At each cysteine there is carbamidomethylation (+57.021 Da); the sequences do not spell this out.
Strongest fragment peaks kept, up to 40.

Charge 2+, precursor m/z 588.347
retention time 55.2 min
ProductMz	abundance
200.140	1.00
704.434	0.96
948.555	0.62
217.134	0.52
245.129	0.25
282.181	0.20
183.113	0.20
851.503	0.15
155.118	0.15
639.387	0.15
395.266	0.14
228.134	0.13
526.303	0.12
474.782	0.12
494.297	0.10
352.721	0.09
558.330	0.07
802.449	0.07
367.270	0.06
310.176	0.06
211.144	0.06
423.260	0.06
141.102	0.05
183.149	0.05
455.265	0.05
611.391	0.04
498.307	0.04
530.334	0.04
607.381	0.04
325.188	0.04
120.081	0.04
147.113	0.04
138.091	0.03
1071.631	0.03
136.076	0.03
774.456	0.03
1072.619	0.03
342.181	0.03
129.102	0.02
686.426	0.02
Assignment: NLPFPLALYK
Match confidence: 0.99
Not ruled out: none in contention
Explained intensity: 87%
Bonds covered: 8 of 9
Measured neutral mass: 1174.679 Da
Order taken from the database: N1-L2
Identified fragments: 120.081 is immonium F, 129.102 is y1-H2O, 136.076 is immonium Y, 147.113 is y1, 183.149 is int LP-CO, 200.140 is a2, 211.144 is int LP, 217.134 is int PF-CO, 228.134 is b2, 245.129 is int PF, 282.181 is int PLA, 310.176 is y2, 325.188 is b3, 342.181 is int PFP, 352.721 is y6^2, 395.266 is int PLAL, 423.260 is y3, 455.265 is int LPFP, 474.782 is y8^2, 494.297 is y4, 526.303 is int PFPLA, 558.330 is int PLALY, 607.381 is y5, 639.387 is int PFPLAL, 704.434 is y6, 851.503 is y7, 948.555 is y8

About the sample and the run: The biological source of the sample is Homo sapiens. Fragmentation: HCD.